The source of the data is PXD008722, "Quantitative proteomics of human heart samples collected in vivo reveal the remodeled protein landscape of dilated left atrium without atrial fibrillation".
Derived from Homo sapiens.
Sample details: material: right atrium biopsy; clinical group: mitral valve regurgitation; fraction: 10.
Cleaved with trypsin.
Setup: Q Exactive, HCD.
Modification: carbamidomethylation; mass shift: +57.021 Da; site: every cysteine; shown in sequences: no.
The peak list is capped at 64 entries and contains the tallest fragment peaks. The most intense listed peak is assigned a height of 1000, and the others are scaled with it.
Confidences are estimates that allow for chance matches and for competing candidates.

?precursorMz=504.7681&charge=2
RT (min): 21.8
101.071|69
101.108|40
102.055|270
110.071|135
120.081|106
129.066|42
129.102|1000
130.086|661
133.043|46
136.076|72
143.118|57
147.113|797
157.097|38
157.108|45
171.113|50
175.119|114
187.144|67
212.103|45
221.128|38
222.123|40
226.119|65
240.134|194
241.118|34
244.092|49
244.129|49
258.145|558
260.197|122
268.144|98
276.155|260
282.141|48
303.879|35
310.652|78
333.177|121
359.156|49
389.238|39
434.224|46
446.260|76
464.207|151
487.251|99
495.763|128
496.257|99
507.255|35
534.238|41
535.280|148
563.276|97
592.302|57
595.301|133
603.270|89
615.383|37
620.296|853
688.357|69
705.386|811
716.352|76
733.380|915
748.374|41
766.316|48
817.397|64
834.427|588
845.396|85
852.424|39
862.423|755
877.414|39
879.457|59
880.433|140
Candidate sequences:
- RFCVGLQ(deam)K (confidence 0.99)
Mods: deamidation on Q7
Calculated monoisotopic mass: 1007.5222 Da
Error: -0.6 ppm
Share of listed intensity explained: 77%
Backbone bonds with an ion: 6 of 7
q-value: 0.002
Protein: Creatine kinase M-type (CKM, P06732)
Location: 252-259
Stretches of unproven order: F2-C3
Annotation:
  101.11 immonium K
  120.08 immonium F
  129.10 y1-H2O
  130.09 y1-NH3
  133.04 immonium C(cam)
  143.12 internal-GL-CO
  147.11 y1
  157.10 internal-VG
  171.11 internal-GL
  258.15 y2-H2O
  276.16 y2
  282.14 b4 2+
  310.65 b5 2+
  389.24 y3
  446.26 y4
  464.21 b3
  495.76 precursor-H2O 2+
  496.26 precursor-NH3 2+
  535.28 a4
  563.28 b4
  592.30 a5
  603.27 b5-NH3
  620.30 b5
  705.39 a6
  716.35 b6-NH3
  733.38 b6
  834.43 a7
  845.40 b7-NH3
  852.42 y7
  862.42 b7